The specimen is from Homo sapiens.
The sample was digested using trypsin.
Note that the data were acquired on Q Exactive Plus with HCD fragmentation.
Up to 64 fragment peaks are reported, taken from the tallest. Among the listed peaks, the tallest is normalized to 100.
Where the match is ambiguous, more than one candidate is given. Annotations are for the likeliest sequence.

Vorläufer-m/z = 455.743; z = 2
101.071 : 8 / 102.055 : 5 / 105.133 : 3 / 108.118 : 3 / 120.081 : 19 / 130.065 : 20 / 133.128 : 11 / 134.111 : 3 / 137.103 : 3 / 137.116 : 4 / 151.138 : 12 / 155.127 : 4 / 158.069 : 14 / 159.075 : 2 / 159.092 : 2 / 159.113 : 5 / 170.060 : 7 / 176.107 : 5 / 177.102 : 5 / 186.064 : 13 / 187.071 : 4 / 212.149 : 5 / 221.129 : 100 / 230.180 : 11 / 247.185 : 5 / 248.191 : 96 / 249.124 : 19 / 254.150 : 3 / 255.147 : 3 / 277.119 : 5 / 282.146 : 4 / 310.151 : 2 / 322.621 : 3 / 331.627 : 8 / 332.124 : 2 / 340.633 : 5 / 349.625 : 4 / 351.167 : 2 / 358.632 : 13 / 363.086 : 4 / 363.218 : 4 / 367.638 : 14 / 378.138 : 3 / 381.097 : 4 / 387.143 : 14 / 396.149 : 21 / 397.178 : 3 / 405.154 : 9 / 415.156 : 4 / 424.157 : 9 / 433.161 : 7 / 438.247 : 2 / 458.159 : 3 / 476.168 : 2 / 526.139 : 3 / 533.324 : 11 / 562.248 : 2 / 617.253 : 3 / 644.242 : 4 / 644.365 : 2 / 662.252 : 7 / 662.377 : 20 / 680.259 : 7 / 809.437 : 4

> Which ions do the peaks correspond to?
221.129 a2
248.191 y2
120.081 imm. F
249.124 b2
151.138 y1
230.180 y2-18
133.128 y1-18
533.324 y5
102.055 imm. E
277.119 internal FE
187.071 internal EG
363.218 y3
809.437 y7
134.111 y1-17
159.075 internal EG-28

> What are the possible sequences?
TFEGIDPK[Label:2H(4)], almost certain, 99%

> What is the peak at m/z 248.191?
Peak at m/z 248.191, assigned y2: the last 2 residues (PK), charge 1+.

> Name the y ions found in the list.
y1, y2, y3, y5 and y7.